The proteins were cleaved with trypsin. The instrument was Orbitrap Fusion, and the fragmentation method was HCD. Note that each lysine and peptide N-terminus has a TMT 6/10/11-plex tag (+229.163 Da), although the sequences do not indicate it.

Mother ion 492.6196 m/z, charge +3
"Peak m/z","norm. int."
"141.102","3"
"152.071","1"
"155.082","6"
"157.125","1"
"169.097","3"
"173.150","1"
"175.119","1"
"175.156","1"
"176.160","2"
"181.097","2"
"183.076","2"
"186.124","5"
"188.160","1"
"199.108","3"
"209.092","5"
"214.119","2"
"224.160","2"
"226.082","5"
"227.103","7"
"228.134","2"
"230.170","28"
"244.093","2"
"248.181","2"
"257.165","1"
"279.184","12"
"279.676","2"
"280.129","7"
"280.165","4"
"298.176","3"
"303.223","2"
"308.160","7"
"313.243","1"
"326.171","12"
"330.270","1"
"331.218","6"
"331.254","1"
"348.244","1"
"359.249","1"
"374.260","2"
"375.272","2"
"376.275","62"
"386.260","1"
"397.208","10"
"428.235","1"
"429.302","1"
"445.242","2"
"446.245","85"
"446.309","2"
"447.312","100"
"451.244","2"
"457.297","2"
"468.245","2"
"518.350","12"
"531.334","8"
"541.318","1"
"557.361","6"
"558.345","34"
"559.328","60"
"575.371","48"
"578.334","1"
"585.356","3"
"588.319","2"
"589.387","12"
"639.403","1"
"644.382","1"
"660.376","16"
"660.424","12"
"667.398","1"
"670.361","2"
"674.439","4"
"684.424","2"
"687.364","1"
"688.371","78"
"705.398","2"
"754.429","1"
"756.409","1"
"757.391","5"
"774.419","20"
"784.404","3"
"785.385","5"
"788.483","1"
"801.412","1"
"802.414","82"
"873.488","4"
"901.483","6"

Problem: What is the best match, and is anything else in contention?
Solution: TDLENVQAK, 99%

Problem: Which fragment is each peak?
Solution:
376.275  y1
447.312  y2
224.160  y2^2+
575.371  y3
674.439  y4
788.483  y5
331.218  b1
446.245  b2
559.328  b3
688.371  b4
802.414  b5
901.483  b6
359.249  y1-NH3
429.302  y2-H2O
557.361  y3-H2O
558.345  y3-NH3
279.676  y3-NH3^2+
428.235  b2-H2O
541.318  b3-H2O
670.361  b4-H2O
784.404  b5-H2O
785.385  b5-NH3
303.223  a1
531.334  a3
660.376  a4
774.419  a5
873.488  a6
186.124  internal NV-CO
214.119  internal NV
226.082  internal EN-H2O
228.134  internal VQ
244.093  internal EN
230.170  tag ion

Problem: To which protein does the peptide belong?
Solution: Dynein heavy chain, cytoplasmic (Dhc64C, P37276), residues 3449 to 3457.

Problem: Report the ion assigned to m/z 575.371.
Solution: It is y3 at m/z 575.371: the last 3 residues (QAK), charge 1+.

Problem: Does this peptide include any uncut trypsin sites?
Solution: No, none.

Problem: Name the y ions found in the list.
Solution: y1, y2, y3, y4 and y5.